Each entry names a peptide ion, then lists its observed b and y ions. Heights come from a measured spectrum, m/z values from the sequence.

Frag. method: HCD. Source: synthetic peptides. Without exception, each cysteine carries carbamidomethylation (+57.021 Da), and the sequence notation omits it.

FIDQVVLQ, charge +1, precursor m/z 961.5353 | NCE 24
260.16 | 30 "y2" / 261.16 | 30 "b2" / 359.23 | 40 "y3" / 376.19 | 50 "b3" / 458.30 | 60 "y4" / 504.25 | 190 "b4" /
603.31 | 699 "b5" / 702.38 | 999 "b6" / 815.47 | 639 "b7"

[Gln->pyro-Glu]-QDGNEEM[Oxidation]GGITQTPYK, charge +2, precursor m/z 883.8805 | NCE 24
147.11 | 90 "y1" / 310.18 | 80 "y2" / 398.13 | 110 "b4" / 407.23 | 999 "y3" / 508.28 | 549 "y4" / 527.17 | 460 "b5" /
636.34 | 190 "y5" / 656.22 | 320 "b6" / 737.38 | 739 "y6" / 803.25 | 200 "b7" / 850.47 | 130 "y7" / 860.27 | 80 "b8" /
907.49 | 180 "y8" / 917.29 | 270 "b9" / 964.51 | 859 "y9" / 1030.38 | 190 "b10" / 1111.55 | 509 "y10" / 1131.43 | 110 "b11" /
1240.59 | 230 "y11" / 1360.53 | 140 "b13"

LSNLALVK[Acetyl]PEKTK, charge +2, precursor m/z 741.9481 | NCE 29
147.11 | 80 "y1" / 201.12 | 40 "b2" / 248.16 | 80 "y2" / 315.17 | 440 "b3" / 376.26 | 80 "y3" / 428.25 | 190 "b4" /
499.29 | 270 "b5" / 528.33 | 60 "y9++" / 584.87 | 80 "y10++" / 602.35 | 829 "y5" / 612.37 | 120 "b6" / 641.89 | 200 "y11++" /
685.41 | 270 "y12++" / 711.44 | 40 "b7" / 772.46 | 579 "y6" / 871.52 | 689 "y7" / 881.55 | 100 "b8" / 984.61 | 849 "y8" /
1055.65 | 999 "y9" / 1168.73 | 180 "y10" / 1282.77 | 30 "y11"

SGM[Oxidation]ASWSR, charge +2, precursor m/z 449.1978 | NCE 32
145.06 | 100 "b2" / 175.12 | 110 "y1" / 262.15 | 140 "y2" / 292.10 | 190 "b3" / 363.13 | 30 "b4" / 377.17 | 60 "y6++" /
405.68 | 10 "y7++" / 448.23 | 250 "y3" / 535.26 | 599 "y4" / 606.30 | 999 "y5" / 753.33 | 70 "y6" / 810.36 | 30 "y7"

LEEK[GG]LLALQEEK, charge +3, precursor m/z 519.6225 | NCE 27
147.11 | 100 "y1" / 243.13 | 170 "b2" / 276.16 | 60 "y2" / 307.66 | 20 "b4++" / 323.67 | 90 "y5++" / 359.19 | 50 "y6++" /
364.20 | 60 "b5++" / 372.18 | 50 "b3" / 405.20 | 80 "y3" / 415.73 | 50 "y7++" / 420.74 | 70 "b6++" / 456.26 | 60 "b7++" /
512.81 | 20 "b8++" / 533.26 | 310 "y4" / 593.35 | 20 "y9++" / 614.31 | 90 "b4" / 646.34 | 529 "y5" / 657.87 | 70 "y10++" /
717.38 | 999 "y6" / 722.39 | 60 "y11++" / 727.40 | 440 "b5" / 830.46 | 220 "y7" / 840.48 | 120 "b6" / 911.52 | 150 "b7" /
943.55 | 40 "y8" / 1024.60 | 20 "b8"

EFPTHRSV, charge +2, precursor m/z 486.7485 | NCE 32
205.12 | 20 "y2" / 249.64 | 70 "y4++" / 277.12 | 60 "b2" / 300.17 | 60 "y5++" / 348.69 | 839 "y6++" / 361.22 | 100 "y3" /
422.23 | 60 "y7++" / 428.21 | 60 "b7++" / 498.28 | 350 "y4" / 599.33 | 480 "y5" / 696.38 | 999 "y6"

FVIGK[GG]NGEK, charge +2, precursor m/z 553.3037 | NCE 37
147.11 | 160 "y1" / 247.14 | 420 "b2" / 333.18 | 110 "y3" / 430.24 | 60 "y7++" / 447.22 | 280 "y4" / 689.36 | 210 "y5" /
746.38 | 859 "y6" / 859.46 | 999 "y7" / 958.53 | 100 "y8"

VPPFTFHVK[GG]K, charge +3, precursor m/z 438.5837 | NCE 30
147.11 | 90 "y1" / 197.13 | 200 "b2" / 313.19 | 70 "y4++" / 389.25 | 260 "y2" / 437.25 | 80 "y6++" / 488.32 | 190 "y3" /
510.78 | 180 "y7++" / 542.30 | 30 "b5" / 559.31 | 999 "y8++" / 607.84 | 320 "y9++" / 625.38 | 170 "y4" / 772.45 | 140 "y5" /
826.42 | 40 "b7" / 873.49 | 320 "y6" / 1020.56 | 140 "y7" / 1117.62 | 50 "y8"

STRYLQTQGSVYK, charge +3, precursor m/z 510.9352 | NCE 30
147.11 | 200 "y1" / 189.09 | 50 "b2" / 254.63 | 30 "b4++" / 277.15 | 40 "y5++" / 310.18 | 340 "y2" / 311.17 | 140 "b5++" /
341.18 | 50 "y6++" / 345.19 | 100 "b3" / 375.20 | 70 "b6++" / 391.71 | 50 "y7++" / 409.24 | 70 "y3" / 425.72 | 160 "b7++" /
496.28 | 100 "y4" / 508.25 | 250 "b4" / 553.30 | 999 "y5" / 593.81 | 30 "y10++" / 621.34 | 559 "b5" / 671.86 | 80 "y11++" /
681.36 | 330 "y6" / 722.38 | 60 "y12++" / 749.39 | 490 "b6" / 782.40 | 649 "y7" / 850.44 | 120 "b7" / 910.46 | 50 "y8" /
1122.55 | 10 "b10"

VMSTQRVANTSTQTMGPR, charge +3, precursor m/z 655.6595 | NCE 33
175.12 | 30 "y1" / 231.12 | 100 "b2" / 329.19 | 70 "y3" / 460.23 | 50 "y4" / 561.28 | 110 "y5" / 689.34 | 80 "y6" /
703.36 | 10 "b6" / 709.86 | 20 "y13++" / 773.89 | 50 "y14++" / 790.39 | 150 "y7" / 824.42 | 140 "y15++" / 847.40 | 210 "b16++" /
867.93 | 999 "y16++" / 873.46 | 40 "b8" / 877.42 | 110 "y8" / 933.45 | 260 "y17++" / 978.47 | 40 "y9" / 987.50 | 40 "b9" /
1092.51 | 40 "y10" / 1163.55 | 20 "y11" / 1175.58 | 10 "b11"

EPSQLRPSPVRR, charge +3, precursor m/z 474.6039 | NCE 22
175.12 | 240 "y1" / 227.10 | 80 "b2" / 264.17 | 120 "y4++" / 356.22 | 320 "y6++" / 434.27 | 240 "y7++" / 490.81 | 400 "y8++" /
527.34 | 120 "y4" / 554.84 | 200 "y9++" / 598.35 | 999 "y10++" / 624.35 | 360 "b11++" / 646.88 | 200 "y11++" / 711.43 | 80 "y6"

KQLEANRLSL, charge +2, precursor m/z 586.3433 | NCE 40
132.10 | 53 "y1" / 219.13 | 53 "y2" / 257.16 | 105 "b2" / 370.24 | 53 "b3" / 488.32 | 66 "y4" / 602.36 | 105 "y5" /
673.40 | 381 "y6" / 684.37 | 13 "b6" / 802.44 | 710 "y7" / 915.53 | 999 "y8" / 1043.58 | 447 "y9"

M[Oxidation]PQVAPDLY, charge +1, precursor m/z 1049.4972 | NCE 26
245.10 | 60 "b2" / 295.17 | 10 "y2" / 373.15 | 140 "b3" / 472.22 | 380 "b4" / 507.24 | 300 "y4" / 543.26 | 999 "b5" /
578.28 | 200 "y5" / 640.31 | 10 "b6" / 677.35 | 30 "y6" / 755.34 | 50 "b7" / 805.41 | 50 "y7" / 868.42 | 150 "b8" /
902.46 | 30 "y8"